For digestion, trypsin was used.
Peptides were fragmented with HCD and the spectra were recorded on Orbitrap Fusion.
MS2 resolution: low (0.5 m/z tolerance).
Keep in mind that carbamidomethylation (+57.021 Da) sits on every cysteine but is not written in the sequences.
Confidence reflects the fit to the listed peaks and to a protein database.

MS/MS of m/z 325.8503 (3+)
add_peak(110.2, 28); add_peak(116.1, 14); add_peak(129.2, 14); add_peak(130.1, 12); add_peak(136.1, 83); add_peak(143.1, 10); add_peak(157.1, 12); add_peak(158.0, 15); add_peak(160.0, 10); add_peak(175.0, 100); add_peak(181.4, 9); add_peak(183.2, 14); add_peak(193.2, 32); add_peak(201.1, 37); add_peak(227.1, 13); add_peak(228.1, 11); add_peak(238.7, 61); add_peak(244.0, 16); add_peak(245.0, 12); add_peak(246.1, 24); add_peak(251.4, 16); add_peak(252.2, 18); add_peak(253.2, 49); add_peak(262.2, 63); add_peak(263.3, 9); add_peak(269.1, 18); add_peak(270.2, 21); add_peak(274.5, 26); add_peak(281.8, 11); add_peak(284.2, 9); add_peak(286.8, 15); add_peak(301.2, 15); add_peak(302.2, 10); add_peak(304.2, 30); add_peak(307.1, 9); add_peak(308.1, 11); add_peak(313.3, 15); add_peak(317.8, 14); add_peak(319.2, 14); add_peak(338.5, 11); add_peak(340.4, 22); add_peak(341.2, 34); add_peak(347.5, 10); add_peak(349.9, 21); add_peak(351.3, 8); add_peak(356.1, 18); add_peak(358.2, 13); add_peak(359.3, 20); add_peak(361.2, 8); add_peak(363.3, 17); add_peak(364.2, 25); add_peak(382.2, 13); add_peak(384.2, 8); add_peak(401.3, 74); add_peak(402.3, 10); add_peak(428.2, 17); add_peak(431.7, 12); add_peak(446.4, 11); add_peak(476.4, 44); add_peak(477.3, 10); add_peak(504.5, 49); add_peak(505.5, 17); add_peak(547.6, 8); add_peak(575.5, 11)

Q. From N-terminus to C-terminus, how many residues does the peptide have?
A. Residues: 8.

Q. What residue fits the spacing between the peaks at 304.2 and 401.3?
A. A residue mass of 97.1, that of proline (P), matches the observed gap of 97.1.

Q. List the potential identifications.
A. IRAYAPER
Match probability: 99%

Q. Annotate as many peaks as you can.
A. {"136.1": "imm. Y", "157.1": "y1-H2O", "175.0": "y1", "201.1": "y3++", "270.2": "b2", "304.2": "y2", "341.2": "b3", "384.2": "y3-NH3", "401.3": "y3", "402.3": "y3 13C"}

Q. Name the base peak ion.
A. The peak at m/z 175.0 is assigned to y1, which represents the last residue (R), charge 1+.

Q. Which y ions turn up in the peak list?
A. y1, y2 and y3.